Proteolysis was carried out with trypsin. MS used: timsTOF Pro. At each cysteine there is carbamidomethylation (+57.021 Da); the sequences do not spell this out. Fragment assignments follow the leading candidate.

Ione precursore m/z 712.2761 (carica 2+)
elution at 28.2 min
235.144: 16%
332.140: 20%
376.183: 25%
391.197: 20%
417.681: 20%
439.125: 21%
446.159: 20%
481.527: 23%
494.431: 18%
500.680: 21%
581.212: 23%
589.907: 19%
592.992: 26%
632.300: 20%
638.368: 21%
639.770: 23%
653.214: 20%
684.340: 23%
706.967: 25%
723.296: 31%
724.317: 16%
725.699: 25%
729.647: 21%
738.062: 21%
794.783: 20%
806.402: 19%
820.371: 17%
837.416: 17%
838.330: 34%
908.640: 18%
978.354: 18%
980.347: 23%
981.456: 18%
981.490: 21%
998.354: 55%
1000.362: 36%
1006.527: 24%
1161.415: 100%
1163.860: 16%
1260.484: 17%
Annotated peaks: 376.183 y4, 723.296 y7 +MDT, 838.330 y8 +D, 998.354 y9 +C, 1161.415 y10 +Y, 581.212 y10++, 1260.484 y11 +V, 980.347 y9-H2O, 235.144 a2, 439.125 internal YCD
Potential peptides:
- YVYCDMDTDGGK | almost certain, 99%
PTMs: only the fixed ones
Calculated monoisotopic mass: 1422.5432 Da
Explained intensity: 36%
Cleavages seen: 6 of 11
Measured neutral mass: 1422.538 Da